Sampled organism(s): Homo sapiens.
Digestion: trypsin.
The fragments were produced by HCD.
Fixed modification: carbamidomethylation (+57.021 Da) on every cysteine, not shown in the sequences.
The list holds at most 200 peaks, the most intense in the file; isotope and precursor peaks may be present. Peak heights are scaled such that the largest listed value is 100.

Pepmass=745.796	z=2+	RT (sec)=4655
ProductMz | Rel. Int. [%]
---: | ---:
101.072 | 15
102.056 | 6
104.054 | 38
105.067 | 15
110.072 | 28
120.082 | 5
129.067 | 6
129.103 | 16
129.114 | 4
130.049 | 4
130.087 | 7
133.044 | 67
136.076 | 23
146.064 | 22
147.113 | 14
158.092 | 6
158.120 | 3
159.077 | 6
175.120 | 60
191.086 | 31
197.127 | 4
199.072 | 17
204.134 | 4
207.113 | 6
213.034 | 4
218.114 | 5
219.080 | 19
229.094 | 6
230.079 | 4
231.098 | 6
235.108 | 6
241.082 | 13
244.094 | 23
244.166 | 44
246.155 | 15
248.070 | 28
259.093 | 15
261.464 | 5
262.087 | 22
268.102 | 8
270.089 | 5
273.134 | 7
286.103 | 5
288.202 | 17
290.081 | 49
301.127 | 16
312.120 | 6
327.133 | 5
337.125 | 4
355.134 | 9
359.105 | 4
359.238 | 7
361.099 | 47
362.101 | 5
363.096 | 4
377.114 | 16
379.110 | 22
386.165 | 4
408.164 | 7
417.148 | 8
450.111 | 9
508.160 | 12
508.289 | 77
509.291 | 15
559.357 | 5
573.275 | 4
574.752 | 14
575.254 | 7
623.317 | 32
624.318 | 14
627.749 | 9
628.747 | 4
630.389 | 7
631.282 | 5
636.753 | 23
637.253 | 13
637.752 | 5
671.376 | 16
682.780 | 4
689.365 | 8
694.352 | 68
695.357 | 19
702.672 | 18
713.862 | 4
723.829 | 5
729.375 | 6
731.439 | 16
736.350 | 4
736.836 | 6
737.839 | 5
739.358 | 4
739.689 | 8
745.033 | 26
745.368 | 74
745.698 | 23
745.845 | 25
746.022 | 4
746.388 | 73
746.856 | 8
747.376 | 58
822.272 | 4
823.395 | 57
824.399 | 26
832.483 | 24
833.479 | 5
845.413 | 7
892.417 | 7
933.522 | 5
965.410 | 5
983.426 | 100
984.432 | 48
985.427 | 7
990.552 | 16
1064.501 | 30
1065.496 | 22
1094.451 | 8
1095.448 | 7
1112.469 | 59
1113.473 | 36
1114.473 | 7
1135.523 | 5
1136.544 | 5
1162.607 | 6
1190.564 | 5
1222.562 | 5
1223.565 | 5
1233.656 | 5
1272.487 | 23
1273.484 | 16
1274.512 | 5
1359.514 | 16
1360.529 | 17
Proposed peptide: MSCECEADGYIR - 0.99
Modified residues: only the fixed ones | Intensity explained: 53% | Cleavages seen: 9 of 11 | Organism: Homo sapiens | Observed mass: 1489.577 Da | Order not fixed by the main ion series: M1-S2, G9-Y10
Labelled peaks: 175.12 (y1 +R) | 288.20 (y2 +I) | 508.29 (y4 +GY) | 623.32 (y5 +D) | 694.35 (y6 +A) | 823.40 (y7 +E) | 983.43 (y8 +C) | 1112.47 (y9 +E) | 1272.49 (y10 +C) | 636.75 (y10^2) | 219.08 (b2 +MS) | 379.11 (b3 +C) | 158.09 (y1-17) | 965.41 (y8-18) | 1094.45 (y9-18) | 627.75 (y10-18^2) | 361.10 (b3-18) | 191.09 (a2) | 244.09 (int(ADG)) | 248.07 (int(SC)) | 262.09 (int(CE-28)) | 290.08 (int(CE)) | 359.11 (int(SCE-18)) | 377.11 (int(SCE)) | 450.11 (int(CEC)) | 102.06 (immonium E) | 104.05 (immonium M) | 129.11 (immonium R) | 133.04 (immonium C(cam)) | 136.08 (immonium Y) | 362.10 (b3-18 13C) | 509.29 (y4 13C) | 624.32 (y5 13C) | 637.25 (y10^2 13C) | 637.75 (y10^2 13C2) | 695.36 (y6 13C) | 824.40 (y7 13C) | 984.43 (y8 13C) | 985.43 (y8 13C2) | 1095.45 (y9-18 13C) | 1113.47 (y9 13C) | 1114.47 (y9 13C2) | 1273.48 (y10 13C)